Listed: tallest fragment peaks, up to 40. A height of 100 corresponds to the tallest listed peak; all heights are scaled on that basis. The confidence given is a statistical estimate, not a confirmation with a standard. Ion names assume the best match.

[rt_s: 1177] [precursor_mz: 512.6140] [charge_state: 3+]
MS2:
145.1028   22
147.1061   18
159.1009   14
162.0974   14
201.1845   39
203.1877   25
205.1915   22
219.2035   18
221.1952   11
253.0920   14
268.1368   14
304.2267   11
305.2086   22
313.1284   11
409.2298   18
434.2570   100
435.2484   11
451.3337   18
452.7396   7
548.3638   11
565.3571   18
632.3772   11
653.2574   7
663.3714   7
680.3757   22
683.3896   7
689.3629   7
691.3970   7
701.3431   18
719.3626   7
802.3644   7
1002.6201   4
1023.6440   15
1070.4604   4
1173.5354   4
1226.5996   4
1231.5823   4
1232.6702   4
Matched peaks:
| m/z | ion |
|---|---|
| 565.36 | y2 +NK[iTRAQ8plex] |
| 680.38 | y3 +D |
| 409.23 | y4^2 +H |
| 452.74 | y5^2 +S |
| 434.26 | b1 +[iTRAQ8plex]-E |
| 663.37 | y3-NH3 |
| 305.21 | tag ion |
Peptide: [iTRAQ8plex]-EPTSHDNK[iTRAQ8plex]
Probability correct: 98%
Runners-up: -
Calculated monoisotopic mass: 1534.8201 Da
Cleavages seen: 5 of 7
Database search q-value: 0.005
Species: Homo sapiens
Observed mass: 1534.820 Da
Residues whose order the peaks leave open: P2-T3, N7-K8

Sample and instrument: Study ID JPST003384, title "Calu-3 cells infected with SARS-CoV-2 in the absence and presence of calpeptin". The sample originates from Homo sapiens. Sample conditions: strain: Calu-3; material: cells. Proteolysis: trypsin. What were the spectra measured on? TripleTOF 5600.